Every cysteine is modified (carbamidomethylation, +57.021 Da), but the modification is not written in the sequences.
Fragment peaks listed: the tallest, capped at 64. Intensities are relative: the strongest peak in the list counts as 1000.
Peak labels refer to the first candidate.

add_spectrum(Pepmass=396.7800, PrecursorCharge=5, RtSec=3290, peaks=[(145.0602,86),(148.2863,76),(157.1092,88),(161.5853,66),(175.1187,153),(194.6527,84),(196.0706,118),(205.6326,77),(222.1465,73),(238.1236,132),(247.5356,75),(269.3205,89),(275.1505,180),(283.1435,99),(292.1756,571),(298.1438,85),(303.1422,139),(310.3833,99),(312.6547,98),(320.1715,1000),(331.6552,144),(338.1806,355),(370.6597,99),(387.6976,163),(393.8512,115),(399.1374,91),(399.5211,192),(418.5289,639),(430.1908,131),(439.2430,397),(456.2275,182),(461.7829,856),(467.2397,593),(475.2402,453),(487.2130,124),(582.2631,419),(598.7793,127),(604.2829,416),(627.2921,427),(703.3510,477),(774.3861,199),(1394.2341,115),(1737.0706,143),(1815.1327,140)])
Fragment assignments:
175.1187 → y1
338.1806 → y2
475.2402 → y3
238.1236 → y3^2+
604.2829 → y4
703.3510 → y5
774.3861 → y6
387.6976 → y6^2+
456.2275 → y7^2+
598.7793 → y10^2+
399.5211 → y10^3+
627.2921 → y11^2+
418.5289 → y11^3+
320.1715 → b2
467.2397 → b3
582.2631 → b4
157.1092 → y1-H2O
303.1422 → b2-NH3
292.1756 → a2
439.2430 → a3
145.0602 → int GS
Potential peptides:
- RYFDGSGGNNHAVEHYR with an M+1 precursor (low, 55%)
- RYFDGSGGN(+0.98)NHAVEHYR (very low, 20%)
- RYFDGSGGNN(+0.98)HAVEHYR (very low, 15%)
Organism: Homo sapiens | Observed mass: 1978.864 Da (M+1 peak)

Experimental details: The sample analysed here came from Homo sapiens. enzyme=trypsin. Note that fragmentation was by HCD.